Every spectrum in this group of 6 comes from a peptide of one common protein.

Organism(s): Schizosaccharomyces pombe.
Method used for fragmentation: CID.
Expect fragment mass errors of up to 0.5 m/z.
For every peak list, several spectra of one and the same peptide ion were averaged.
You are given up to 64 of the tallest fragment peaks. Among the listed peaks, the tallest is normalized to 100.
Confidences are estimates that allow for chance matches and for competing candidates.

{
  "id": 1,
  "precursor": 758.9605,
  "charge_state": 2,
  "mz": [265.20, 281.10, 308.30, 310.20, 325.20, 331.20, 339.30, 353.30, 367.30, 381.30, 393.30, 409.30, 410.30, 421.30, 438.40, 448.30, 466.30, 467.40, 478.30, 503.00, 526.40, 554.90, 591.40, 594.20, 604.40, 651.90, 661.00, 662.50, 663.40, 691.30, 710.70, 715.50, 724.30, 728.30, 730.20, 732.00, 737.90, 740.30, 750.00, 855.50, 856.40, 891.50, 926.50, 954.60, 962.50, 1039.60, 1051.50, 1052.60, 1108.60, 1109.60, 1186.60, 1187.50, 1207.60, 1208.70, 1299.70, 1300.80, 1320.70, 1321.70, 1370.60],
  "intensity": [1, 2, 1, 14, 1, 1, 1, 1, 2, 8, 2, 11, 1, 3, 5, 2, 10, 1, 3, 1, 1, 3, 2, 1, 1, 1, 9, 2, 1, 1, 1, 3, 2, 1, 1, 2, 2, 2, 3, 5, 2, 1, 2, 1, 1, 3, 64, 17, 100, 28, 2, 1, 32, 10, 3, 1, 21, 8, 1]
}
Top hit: PVLVGPVTYLFIAK
Conf.: 0.99
Annotated peaks:
331.20 → y3
478.30 → y4
591.40 → y5
855.50 → y7
1051.50 → y9
1108.60 → y10
554.90 → y10++
1207.60 → y11
1320.70 → y12
661.00 → y12++
310.20 → b3
409.30 → b4
466.30 → b5
662.50 → b7
926.50 → b9
1039.60 → b10
1186.60 → b11
1299.70 → b12
448.30 → b5-H2O
381.30 → a4
438.40 → a5
750.00 → precursor-H2O++
410.30 → b4 M+1
467.40 → b5 M+1
663.40 → b7 M+1
856.40 → y7 M+1
1052.60 → y9 M+1
1109.60 → y10 M+1
1187.50 → b11 M+1
1208.70 → y11 M+1
1300.80 → b12 M+1
1321.70 → y12 M+1

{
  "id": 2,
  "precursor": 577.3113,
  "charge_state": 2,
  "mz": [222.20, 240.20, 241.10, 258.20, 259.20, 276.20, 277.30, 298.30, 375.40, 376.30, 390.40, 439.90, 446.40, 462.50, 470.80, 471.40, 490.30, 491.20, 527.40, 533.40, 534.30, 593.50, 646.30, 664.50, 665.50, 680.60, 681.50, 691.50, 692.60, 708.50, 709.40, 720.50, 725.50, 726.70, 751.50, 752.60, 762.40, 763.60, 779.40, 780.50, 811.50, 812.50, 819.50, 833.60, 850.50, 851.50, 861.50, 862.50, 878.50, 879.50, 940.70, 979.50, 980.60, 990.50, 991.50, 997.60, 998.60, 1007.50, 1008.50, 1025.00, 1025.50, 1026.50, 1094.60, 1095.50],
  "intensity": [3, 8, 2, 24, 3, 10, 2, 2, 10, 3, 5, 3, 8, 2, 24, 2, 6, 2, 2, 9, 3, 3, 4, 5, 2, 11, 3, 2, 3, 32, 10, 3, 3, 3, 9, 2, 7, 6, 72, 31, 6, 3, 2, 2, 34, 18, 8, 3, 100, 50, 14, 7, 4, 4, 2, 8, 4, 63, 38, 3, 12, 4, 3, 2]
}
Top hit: RWFAFAVEK
Conf.: 0.99
Annotated peaks:
276.20 → y2
375.40 → y3
446.40 → y4
593.50 → y5
664.50 → y6
811.50 → y7
997.60 → y8
490.30 → b3
708.50 → b5
779.40 → b6
878.50 → b7
1007.50 → b8
258.20 → y2-H2O
646.30 → y6-H2O
762.40 → b6-NH3
861.50 → b7-NH3
990.50 → b8-NH3
533.40 → a4
751.50 → a6
376.30 → y3 M+1
491.20 → b3 M+1
665.50 → y6 M+1
709.40 → b5 M+1
780.50 → b6 M+1
812.50 → y7 M+1
862.50 → b7-NH3 M+1
879.50 → b7 M+1
991.50 → b8-NH3 M+1
998.60 → y8 M+1
1008.50 → b8 M+1

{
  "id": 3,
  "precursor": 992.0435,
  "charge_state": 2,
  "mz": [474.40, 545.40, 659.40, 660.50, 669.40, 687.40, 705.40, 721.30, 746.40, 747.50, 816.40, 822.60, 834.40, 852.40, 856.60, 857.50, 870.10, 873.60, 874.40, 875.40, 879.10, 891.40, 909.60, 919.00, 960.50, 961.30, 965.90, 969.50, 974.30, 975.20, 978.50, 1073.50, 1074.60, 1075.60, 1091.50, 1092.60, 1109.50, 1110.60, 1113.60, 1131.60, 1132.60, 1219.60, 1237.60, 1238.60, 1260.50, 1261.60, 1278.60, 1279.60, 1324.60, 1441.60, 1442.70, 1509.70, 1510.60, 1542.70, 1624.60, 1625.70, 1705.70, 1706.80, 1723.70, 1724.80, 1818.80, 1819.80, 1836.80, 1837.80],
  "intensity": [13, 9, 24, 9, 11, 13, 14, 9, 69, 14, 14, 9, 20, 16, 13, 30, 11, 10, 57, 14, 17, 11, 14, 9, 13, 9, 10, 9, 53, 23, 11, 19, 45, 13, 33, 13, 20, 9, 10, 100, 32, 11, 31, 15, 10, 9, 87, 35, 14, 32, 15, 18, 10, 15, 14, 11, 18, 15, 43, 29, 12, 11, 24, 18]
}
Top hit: LILTTYFGSLQSNADVLK
Conf.: 0.99
Annotated peaks:
474.40 → y4
545.40 → y5
659.40 → y6
746.40 → y7
874.40 → y8
1074.60 → y10
1131.60 → y11
1278.60 → y12
1441.60 → y13
721.30 → y13++
1542.70 → y14
822.60 → y15++
879.10 → y16++
705.40 → b6
852.40 → b7
909.60 → b8
1109.50 → b10
1237.60 → b11
1324.60 → b12
1509.70 → b14
1624.60 → b15
1723.70 → b16
1836.80 → b17
969.50 → y9-H2O
1113.60 → y11-H2O
1260.50 → y12-H2O
687.40 → b6-H2O
834.40 → b7-H2O
891.40 → b8-H2O
978.50 → b9-H2O
1091.50 → b10-H2O
1219.60 → b11-H2O
1705.70 → b16-H2O
1818.80 → b17-H2O
660.50 → y6 M+1
747.50 → y7 M+1
875.40 → y8 M+1
1075.60 → y10 M+1
1092.60 → b10-H2O M+1
1110.60 → b10 M+1
1132.60 → y11 M+1
1238.60 → b11 M+1
1261.60 → y12-H2O M+1
1279.60 → y12 M+1
1442.70 → y13 M+1
1510.60 → b14 M+1
1625.70 → b15 M+1
1724.80 → b16 M+1
1819.80 → b17-H2O M+1
1837.80 → b17 M+1

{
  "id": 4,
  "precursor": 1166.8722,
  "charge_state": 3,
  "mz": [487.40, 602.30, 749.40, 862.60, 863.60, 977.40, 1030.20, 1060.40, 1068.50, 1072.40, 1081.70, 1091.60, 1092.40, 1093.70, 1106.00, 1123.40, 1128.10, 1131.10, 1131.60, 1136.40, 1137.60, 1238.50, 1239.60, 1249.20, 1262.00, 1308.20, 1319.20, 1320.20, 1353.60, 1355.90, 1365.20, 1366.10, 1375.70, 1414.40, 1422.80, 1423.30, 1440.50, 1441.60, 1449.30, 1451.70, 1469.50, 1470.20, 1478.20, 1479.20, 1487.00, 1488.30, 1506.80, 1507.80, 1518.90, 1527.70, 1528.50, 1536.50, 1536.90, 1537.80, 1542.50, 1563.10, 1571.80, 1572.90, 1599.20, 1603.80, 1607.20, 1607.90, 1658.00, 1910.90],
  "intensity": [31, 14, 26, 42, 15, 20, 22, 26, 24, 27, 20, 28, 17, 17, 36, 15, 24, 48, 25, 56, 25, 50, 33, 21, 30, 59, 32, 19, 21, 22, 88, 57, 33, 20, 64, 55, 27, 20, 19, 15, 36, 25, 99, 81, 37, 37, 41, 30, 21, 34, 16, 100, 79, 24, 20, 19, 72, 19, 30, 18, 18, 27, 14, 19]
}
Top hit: LATAAVQDDTQIHSHFC(+57.02)YSDFNDIFDAIQR
Conf.: 0.99
Annotated peaks:
487.40 → y4
602.30 → y5
749.40 → y6
862.60 → y7
977.40 → y8
1091.60 → y9
1238.50 → y10
1353.60 → y11
1603.80 → y13
1910.90 → y15
1136.40 → y18++
1365.20 → y22++
1422.80 → y23++
1487.00 → y24++
1536.50 → y25++
1571.80 → y26++
1607.20 → y27++
1658.00 → y28++
1451.70 → b14
1030.20 → b18++
1131.10 → b20++
1262.00 → b22++
1319.20 → b23++
1375.70 → b24++
1449.30 → b25++
1506.80 → b26++
1542.50 → b27++
1599.20 → b28++
1440.50 → b25-H2O++ or y12
863.60 → y7 M+1
1092.40 → y9 M+1
1239.60 → y10 M+1

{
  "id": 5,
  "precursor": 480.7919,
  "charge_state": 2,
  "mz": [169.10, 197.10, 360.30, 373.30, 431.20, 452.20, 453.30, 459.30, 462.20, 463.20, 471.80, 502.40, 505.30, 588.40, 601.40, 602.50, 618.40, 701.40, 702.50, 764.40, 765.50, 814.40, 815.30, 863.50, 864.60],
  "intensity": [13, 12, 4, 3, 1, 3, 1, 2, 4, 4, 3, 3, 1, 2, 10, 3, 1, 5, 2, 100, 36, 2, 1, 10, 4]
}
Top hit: PVYVELIK
Conf.: 0.99
Annotated peaks:
373.30 → y3
502.40 → y4
601.40 → y5
764.40 → y6
863.50 → y7
197.10 → b2
360.30 → b3
459.30 → b4
588.40 → b5
701.40 → b6
814.40 → b7
169.10 → a2
471.80 → precursor-H2O++
602.50 → y5 M+1
702.50 → b6 M+1
765.50 → y6 M+1
815.30 → b7 M+1
864.60 → y7 M+1

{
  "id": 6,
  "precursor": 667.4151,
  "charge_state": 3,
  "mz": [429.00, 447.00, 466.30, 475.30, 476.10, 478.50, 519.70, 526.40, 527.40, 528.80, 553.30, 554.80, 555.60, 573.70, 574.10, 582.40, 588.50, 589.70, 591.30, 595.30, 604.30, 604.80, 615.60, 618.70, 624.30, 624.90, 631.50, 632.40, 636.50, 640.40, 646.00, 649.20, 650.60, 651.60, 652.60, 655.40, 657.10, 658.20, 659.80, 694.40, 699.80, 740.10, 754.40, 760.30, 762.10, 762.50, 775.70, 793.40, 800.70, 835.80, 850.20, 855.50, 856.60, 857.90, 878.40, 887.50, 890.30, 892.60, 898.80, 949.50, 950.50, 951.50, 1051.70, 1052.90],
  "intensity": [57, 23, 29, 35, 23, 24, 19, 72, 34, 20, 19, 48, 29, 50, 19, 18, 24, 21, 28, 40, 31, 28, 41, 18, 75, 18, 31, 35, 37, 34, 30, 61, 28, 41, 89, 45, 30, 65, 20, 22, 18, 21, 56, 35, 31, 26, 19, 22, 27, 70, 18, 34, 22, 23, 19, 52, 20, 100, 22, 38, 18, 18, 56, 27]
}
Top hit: IITRPVLVGPVTYLFIAK
Conf.: 0.99
Annotated peaks:
478.50 → y4
591.30 → y5
754.40 → y6
855.50 → y7
1051.70 → y9
526.40 → y9++
554.80 → y10++
604.30 → y11++
887.50 → y16++
793.40 → b7
892.60 → b8
447.00 → b8++
949.50 → b9
475.30 → b9++
573.70 → b11++
624.30 → b12++
762.10 → b14++
835.80 → b15++
466.30 → b4-H2O or b9-H2O++
856.60 → y7 M+1
950.50 → b9 M+1

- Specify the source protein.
  Probable 5-methyltetrahydropteroyltriglutamate--homocysteine methyltransferase (met26, Q9UT19).

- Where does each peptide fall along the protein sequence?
  IITRPVLVGPVTYLFIAK (159-176), PVLVGPVTYLFIAK (163-176), PVYVELIK (194-201), LILTTYFGSLQSNADVLK (243-260), RWFAFAVEK (352-360), LATAAVQDDTQIHSHFCYSDFNDIFDAIQR (638-667).

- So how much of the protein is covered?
  11% (83 of 764 residues).